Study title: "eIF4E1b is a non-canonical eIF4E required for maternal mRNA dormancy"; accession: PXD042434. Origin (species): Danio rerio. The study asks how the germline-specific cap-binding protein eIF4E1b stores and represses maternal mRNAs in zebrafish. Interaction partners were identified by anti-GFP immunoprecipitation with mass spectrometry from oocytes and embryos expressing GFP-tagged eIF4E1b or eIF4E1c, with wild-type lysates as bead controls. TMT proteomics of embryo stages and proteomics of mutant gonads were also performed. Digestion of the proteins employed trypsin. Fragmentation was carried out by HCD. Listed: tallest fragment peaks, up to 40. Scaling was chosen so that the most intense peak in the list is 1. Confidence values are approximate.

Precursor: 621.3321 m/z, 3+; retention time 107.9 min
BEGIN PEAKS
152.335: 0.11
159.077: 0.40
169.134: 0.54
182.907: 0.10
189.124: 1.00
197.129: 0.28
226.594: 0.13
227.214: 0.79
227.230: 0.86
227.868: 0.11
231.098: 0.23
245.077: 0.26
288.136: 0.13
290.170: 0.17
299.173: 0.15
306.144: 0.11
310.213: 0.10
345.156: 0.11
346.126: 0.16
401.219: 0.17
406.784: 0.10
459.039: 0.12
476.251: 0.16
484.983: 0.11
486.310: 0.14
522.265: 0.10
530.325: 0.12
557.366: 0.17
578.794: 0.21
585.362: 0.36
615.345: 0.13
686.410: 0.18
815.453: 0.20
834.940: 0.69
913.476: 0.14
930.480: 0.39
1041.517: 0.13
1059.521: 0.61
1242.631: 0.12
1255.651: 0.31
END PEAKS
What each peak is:
y2	189.124
y3	290.170
b5	585.362
b6	686.410
b7	815.453
b8	930.480
b9	1059.521
b10++	578.794
b11	1255.651
y5-H2O	476.251
b9-H2O	1041.517
a5	557.366
internal GFT-H2O	288.136
internal GFT	306.144
internal PVL	310.213
internal TED	346.126
Candidate sequences:
1) KLETITEDEPVLGFTGL | confident
PTMs: none
Theoretical neutral mass: 1860.9721 Da
Precursor mass error: +1.3 ppm
Intensity explained: 42%
Bonds covered: 9 of 16
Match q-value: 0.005
Taxon: Danio rerio
Order not shown by the fragments: K1-I5, L12-F14, G16-L17